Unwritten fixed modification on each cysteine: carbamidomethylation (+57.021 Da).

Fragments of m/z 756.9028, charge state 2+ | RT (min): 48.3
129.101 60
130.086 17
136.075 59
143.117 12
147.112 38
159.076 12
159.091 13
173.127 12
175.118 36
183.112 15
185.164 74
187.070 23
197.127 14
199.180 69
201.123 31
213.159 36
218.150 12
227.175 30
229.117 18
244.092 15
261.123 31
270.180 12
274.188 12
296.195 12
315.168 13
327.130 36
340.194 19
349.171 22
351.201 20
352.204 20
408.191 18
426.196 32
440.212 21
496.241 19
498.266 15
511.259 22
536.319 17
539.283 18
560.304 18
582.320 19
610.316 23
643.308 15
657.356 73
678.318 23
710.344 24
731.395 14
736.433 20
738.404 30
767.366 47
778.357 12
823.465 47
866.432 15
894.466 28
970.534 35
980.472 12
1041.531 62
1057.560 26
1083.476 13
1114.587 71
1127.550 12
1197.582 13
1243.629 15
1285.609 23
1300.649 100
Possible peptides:
  VLGEGSFSTVYVVR (prob. 0.90)
PTMs: none | Calculated monoisotopic mass: 1511.7984 Da | Share of listed intensity explained: 33% | Bond coverage: 10 of 13 | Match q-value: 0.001 | Precursor neutral mass: 1511.791 Da
Fragment matches:
136.08: immonium Y
175.12: y1
185.16: a2
213.16: b2
244.09: internal-GEG
270.18: b3
274.19: y2
536.32: y4
736.43: y6
823.47: y7
970.53: y8
1057.56: y9
1114.59: y10
1243.63: y11
1300.65: y12

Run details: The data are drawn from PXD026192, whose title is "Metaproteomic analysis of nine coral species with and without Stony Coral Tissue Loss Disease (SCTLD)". The enzyme used for digestion was trypsin. Analysis was carried out on Orbitrap Fusion Lumos.